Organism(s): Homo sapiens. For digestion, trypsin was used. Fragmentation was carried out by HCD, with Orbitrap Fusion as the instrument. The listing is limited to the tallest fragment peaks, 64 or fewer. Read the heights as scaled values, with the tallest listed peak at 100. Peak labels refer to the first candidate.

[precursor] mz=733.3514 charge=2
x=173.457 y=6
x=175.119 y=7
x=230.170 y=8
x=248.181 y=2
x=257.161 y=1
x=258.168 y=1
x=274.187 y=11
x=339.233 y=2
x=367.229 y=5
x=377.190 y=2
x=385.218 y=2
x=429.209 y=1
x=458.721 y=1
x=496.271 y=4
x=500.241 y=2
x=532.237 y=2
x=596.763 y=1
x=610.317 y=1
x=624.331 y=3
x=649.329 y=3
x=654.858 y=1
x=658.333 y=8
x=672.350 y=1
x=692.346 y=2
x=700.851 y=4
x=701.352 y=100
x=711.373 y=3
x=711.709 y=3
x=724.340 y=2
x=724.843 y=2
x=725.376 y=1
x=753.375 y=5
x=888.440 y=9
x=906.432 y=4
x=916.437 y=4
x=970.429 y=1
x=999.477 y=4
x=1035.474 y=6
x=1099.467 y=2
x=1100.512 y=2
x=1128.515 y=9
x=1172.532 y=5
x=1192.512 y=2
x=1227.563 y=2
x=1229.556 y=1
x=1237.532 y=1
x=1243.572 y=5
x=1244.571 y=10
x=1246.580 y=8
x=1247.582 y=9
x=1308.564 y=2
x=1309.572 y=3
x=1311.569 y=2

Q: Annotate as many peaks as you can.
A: 175.119 (y1 +R) | 274.187 (y2 +V) | 970.429 (y7) | 1099.467 (y8 +E) | 367.229 (b1 +(tmt)-H) | 496.271 (b2 +E) | 624.331 (b3 +Q) | 753.375 (b4 +E) | 377.190 (b4(2+)) | 916.437 (b5 +Y) | 458.721 (b5(2+)) | 532.237 (b6(2+) +M(ox)) | 1192.512 (b7 +E) | 596.763 (b7(2+)) | 257.161 (y2-NH3) | 385.218 (y3-H2O) | 649.329 (y5-CH4SO) | 906.432 (y7-CH4SO) | 1035.474 (y8-CH4SO) | 999.477 (b6-CH4SO) | 1128.515 (b7-CH4SO) | 339.233 (a1) | 725.376 (a4) | 888.440 (a5) | 701.352 (parent-CH4SO(2+)) | 724.340 (parent-H2O(2+)) | 724.843 (parent-NH3(2+)) | 230.170 (cleaved tag)

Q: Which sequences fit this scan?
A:
  (tmt)-HEQEYM(ox)EVR | 99%

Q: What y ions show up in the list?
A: y1, y2, y7 and y8.

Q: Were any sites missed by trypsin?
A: Missed sites: 0.

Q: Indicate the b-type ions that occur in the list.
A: b1, b2, b3, b4, b5, b6 and b7.

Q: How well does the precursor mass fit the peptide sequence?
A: m/z calculated: 733.3508. Resulting error: +0.8 ppm.